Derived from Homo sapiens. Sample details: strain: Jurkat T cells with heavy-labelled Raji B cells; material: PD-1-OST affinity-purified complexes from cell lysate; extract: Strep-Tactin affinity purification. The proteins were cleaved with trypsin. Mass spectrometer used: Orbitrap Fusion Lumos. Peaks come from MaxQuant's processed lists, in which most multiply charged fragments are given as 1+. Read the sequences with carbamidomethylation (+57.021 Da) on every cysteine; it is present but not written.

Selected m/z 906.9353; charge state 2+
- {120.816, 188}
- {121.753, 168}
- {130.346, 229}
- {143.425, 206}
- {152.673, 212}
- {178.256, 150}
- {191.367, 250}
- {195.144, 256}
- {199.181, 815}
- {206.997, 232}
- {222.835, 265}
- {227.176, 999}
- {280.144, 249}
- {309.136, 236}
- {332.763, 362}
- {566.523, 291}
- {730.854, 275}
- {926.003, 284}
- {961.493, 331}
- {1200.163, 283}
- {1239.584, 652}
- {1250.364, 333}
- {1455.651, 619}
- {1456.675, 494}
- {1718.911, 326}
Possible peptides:
- LLMSEDYFTQAMEVK[Label:13C(6)15N(2)], probability 85%
PTMs: a heavy SILAC label on K15
Theoretical neutral mass: 1811.8565 Da
Precursor error: -0.3 ppm
Explained intensity: 39%
Source protein: Leucine-rich PPR motif-containing protein, mitochondrial (LRPPRC, P42704)
Measured neutral mass: 1811.856 Da
Interpreted peaks:
- a2, 199.181
- b2, 227.176
- y8, 961.493
- y10, 1239.584
- y12, 1455.651